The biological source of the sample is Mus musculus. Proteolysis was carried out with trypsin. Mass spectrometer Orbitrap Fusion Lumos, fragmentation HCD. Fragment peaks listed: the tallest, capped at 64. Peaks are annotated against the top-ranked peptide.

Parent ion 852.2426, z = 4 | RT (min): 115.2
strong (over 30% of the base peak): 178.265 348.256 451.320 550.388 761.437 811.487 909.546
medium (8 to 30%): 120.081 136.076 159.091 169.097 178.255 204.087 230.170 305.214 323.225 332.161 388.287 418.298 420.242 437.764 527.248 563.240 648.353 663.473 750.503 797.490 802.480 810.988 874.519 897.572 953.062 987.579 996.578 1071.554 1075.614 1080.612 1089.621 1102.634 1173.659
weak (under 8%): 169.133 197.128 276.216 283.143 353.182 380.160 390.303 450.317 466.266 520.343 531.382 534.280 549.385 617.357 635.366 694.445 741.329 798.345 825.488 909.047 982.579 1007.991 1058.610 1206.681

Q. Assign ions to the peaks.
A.
451.32  y1 +K[+304.2071]
550.39  y2 +V
663.47  y3 +I
750.50  y4 +S
897.57  y5 +F
420.24  b1 +[+304.2071]-D
648.35  b3 +VE
761.44  b4 +I
874.52  b5 +L
1102.63  b7 +LD
811.49  b9++ +SK[+304.2071]
909.55  b11++ +PV
953.06  b12++ +S
996.58  b13++ +S
1089.62  b14++ +W
1173.66  b16++ +PA
802.48  b9-H2O++
987.58  b13-H2O++
1080.61  b14-H2O++
169.10  internal-PA
169.13  internal-PV-CO
197.13  internal-PV
332.16  internal-PAY
520.34  internal-SK[+304.2071]
617.36  internal-DSK[+304.2071]-H2O
635.37  internal-DSK[+304.2071]
120.08  imm. F
136.08  imm. Y
159.09  imm. W
305.21  intact tag

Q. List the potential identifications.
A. [+304.2071]-DVEILLDSK[+304.2071]PVSSWPAYFSIVK[+304.2071] (0.99)

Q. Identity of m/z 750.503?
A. Ion y4 is the peak at m/z 750.503: the last 4 residues (SIVK), charge 1+.

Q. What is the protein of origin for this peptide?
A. Laminin subunit alpha-4 (Lama4, P97927), residues 909 to 930.